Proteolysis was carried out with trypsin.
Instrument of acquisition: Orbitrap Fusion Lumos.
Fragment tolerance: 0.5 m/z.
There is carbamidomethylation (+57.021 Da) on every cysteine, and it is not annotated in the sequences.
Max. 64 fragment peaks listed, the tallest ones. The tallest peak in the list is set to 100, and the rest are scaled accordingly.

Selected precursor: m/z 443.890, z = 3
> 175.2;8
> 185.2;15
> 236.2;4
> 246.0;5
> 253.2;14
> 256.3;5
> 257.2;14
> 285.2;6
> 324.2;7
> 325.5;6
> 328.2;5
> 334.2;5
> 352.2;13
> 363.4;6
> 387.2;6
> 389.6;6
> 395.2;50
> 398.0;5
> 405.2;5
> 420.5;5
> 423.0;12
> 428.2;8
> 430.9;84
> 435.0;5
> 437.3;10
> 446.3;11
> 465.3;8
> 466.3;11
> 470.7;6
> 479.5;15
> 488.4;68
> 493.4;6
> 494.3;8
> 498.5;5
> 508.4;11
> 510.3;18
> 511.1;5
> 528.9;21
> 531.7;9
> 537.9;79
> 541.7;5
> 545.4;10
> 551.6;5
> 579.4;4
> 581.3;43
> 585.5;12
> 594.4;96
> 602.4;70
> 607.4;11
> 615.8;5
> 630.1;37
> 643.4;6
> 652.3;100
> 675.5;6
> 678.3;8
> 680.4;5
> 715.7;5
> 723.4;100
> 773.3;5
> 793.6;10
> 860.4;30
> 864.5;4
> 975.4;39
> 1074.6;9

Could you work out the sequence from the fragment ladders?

At charge 3+, a precursor m/z of 443.890 gives a neutral mass of 1328.648 Da.

y series, C-terminal residue first, counted from water plus a proton (19.018):
y1 175.2: +156.2 = R
y3 395.2: +220.0 = a gap, perhaps G + Y
y4 510.3: +115.1 = D
y5 581.3: +71.0 = A
y6 652.3: +71.0 = A
y7 723.4: +71.1 = A
y8 860.4: +137.0 = H
y9 975.4: +115.0 = D
y10 1074.6: +99.2 = V
From the final y ion to the whole peptide (MH+): 255.1 = a gap, perhaps R + V

For the b series, read from the N-terminus and start from a proton (1.007):
b? 256.3: +255.3 = a gap, perhaps R + V
b? 607.4: +351.1 = unidentified residues
b? 678.3: +70.9 = A

Reading, N- to C-terminus: <255.3>VDHAAAD<220.0>R (unresolved stretches are given as masses).

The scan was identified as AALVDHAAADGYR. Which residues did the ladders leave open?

255.3: AAL, 255.158 by calculation
220.0: GY, 220.085 by calculation
Whole peptide: calculated 1328.647 Da, measured 1328.648.

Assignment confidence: 99%
Peaks accounted for: 175.2 [y1 +R] | 395.2 [y3 +GY] | 510.3 [y4 +D] | 581.3 [y5 +A] | 652.3 [y6 +A] | 723.4 [y7 +A] | 860.4 [y8 +H] | 430.9 [y8++] | 975.4 [y9 +D] | 488.4 [y9++] | 1074.6 [y10 +V] | 537.9 [y10++] | 594.4 [y11++ +L] | 630.1 [y12++ +A] | 256.3 [b3 +AAL] | 607.4 [b6 +VDH] | 678.3 [b7 +A] | 479.5 [y9-H2O++] | 528.9 [y10-H2O++] | 585.5 [y11-H2O++] | 511.1 [y4 13C]